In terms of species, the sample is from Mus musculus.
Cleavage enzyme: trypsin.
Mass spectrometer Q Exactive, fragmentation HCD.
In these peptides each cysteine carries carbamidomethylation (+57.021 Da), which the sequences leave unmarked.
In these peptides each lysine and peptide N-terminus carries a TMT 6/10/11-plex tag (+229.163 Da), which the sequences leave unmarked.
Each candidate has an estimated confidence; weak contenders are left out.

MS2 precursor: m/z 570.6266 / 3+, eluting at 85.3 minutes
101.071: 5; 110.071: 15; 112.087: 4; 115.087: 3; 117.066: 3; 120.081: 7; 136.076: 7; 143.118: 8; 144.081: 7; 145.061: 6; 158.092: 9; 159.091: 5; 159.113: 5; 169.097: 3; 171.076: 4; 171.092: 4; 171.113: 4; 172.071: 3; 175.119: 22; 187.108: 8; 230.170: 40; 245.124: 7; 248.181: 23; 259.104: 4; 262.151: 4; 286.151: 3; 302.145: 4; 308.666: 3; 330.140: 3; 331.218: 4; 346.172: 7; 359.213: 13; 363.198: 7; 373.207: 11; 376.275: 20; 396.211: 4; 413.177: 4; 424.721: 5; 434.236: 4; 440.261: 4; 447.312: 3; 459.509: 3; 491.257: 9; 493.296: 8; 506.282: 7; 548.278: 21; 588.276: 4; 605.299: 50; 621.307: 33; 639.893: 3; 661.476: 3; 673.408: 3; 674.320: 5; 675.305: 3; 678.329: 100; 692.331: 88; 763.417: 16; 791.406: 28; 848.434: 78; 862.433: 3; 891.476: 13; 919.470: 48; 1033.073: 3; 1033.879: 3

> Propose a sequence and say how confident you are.
EFDGIGAVSGGGATSR (very high, 99%)

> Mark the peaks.
175.119 (y1), 262.151 (y2), 363.198 (y3), 434.236 (y4), 491.257 (y5), 548.278 (y6), 605.299 (y7), 692.331 (y8), 862.433 (y10), 359.213 (b1), 506.282 (b2), 621.307 (b3), 678.329 (b4), 791.406 (b5), 848.434 (b6), 919.470 (b7), 158.092 (y1-NH3), 245.124 (y2-NH3), 346.172 (y3-NH3), 588.276 (y7-NH3), 674.320 (y8-H2O), 675.305 (y8-NH3), 331.218 (a1), 763.417 (a5), 891.476 (a7), 117.066 (internal-SG-CO), 143.118 (internal-GI-CO), 145.061 (internal-SG), 159.113 (internal-VS-CO), 169.097 (internal-VS-H2O), 171.113 (internal-GI), 172.071 (internal-GGG), 187.108 (internal-VS), 259.104 (internal-SGGG), 112.087 (imm(R-NH3)), 120.081 (imm(F)), 230.170 (cleaved tag)

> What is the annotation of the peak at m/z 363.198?
The peak at m/z 363.198 belongs to y3, i.e. the last 3 residues (TSR), charge 1+.

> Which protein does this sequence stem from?
Galactocerebrosidase (Galc, P54818), residues 54 to 69.

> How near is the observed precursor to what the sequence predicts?
The theoretical m/z is 570.6267, which gives an error of -0.2 ppm.